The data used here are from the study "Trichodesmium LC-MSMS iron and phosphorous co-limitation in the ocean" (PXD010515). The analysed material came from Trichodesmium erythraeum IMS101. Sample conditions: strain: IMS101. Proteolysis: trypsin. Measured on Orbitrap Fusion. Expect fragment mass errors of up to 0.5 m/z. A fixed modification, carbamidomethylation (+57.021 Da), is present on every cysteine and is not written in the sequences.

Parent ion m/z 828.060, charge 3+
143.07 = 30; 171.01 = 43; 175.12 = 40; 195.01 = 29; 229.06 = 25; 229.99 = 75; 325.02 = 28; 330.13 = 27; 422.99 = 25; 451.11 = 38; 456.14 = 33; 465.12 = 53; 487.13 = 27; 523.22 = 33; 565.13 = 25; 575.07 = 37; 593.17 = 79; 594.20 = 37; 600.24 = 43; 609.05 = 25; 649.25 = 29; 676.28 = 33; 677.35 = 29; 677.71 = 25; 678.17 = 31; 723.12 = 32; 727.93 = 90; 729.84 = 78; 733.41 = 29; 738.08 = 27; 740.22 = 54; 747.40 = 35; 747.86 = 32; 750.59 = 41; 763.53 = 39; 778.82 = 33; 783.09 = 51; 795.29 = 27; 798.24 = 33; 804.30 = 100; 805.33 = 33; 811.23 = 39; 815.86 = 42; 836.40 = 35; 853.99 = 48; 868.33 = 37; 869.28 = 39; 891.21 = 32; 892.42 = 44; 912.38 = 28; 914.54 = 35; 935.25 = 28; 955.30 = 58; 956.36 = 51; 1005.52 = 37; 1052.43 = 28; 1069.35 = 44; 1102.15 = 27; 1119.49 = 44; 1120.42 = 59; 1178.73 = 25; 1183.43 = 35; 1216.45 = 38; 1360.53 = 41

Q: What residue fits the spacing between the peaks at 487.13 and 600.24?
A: The peaks are 113.11 apart, matching leucine or isoleucine (L/I) with residue mass 113.08.

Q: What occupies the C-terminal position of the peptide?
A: Arginine (R)

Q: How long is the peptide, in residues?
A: 23 amino acid residues.

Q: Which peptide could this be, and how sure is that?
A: TQEQLNNTIGSLNNSGAM(+15.99)AAFER
Probability: 99%

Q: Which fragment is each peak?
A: y1 (175.12); b2 (229.99); y3 (451.11); b4 (487.13); y5 (593.17); y5 M+1 (594.20); b5 (600.24); y12^2 (649.25); y6 (740.22); y7 (811.23); b16^2 (836.40); y8 (868.33); b8-NH3 (912.38); y9 (955.30); y10-NH3 (1052.43); y10 (1069.35); y11 (1183.43)